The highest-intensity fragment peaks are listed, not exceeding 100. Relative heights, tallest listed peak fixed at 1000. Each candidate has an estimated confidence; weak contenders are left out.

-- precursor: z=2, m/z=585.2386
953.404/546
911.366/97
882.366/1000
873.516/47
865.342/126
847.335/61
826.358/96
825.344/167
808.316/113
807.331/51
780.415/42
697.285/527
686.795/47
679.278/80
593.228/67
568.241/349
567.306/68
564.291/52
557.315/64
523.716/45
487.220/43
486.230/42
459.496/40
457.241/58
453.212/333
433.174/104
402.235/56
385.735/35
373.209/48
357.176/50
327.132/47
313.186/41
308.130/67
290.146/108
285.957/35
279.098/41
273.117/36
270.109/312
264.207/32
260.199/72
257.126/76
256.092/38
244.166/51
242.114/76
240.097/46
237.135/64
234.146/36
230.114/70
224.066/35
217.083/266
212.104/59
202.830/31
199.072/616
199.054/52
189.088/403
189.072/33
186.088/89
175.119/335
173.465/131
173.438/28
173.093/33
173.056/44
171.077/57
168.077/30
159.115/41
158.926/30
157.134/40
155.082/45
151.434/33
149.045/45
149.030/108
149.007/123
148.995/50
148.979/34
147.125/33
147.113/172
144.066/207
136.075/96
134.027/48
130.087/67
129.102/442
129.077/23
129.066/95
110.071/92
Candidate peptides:
1. DTAGQEDYDR (prob. 99%)
Mods: none
Elemental formula: C46H68N14O22
Monoisotopic mass: 1168.4633 Da
Mass error: -0.5 ppm
Intensity explained: 62%
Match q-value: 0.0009
Peptide ends: one end was not made by the enzyme
Order not fixed by the main ion series: D1-T2
Annotation:
y(1)	175.119
y(2)	290.146
y(3)	453.212
y(4)	568.241
y(5)	697.285
y(6)	825.344
y(7)	882.366
y(8)	953.404
b(2)	217.083
y(5)-H2O	679.278
y(6)-H2O	807.331
y(6)-NH3	808.316
y(7)-NH3	865.342
y(7)-NH3^2	433.174
b(2)-H2O	199.072
b(3)-H2O	270.109
b(4)-H2O	327.132
a(2)	189.088
int(AG)	129.066
int(TA-H2O)	155.082
int(TA)	173.093
int(GQ)	186.088
int(TAG-H2O)	212.104
int(TAG)	230.114
int(AGQ)	257.126
int(DY)	279.098
imm. Y	136.075

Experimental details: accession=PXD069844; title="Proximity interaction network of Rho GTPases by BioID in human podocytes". Origin (species): Homo sapiens. The sample: material: immortalized podocytes, streptavidin pulldown; treatment: BioID bait Rac1; genotype: wild type. Protein digestion was performed with trypsin. Mass spectrometer used: Orbitrap Fusion.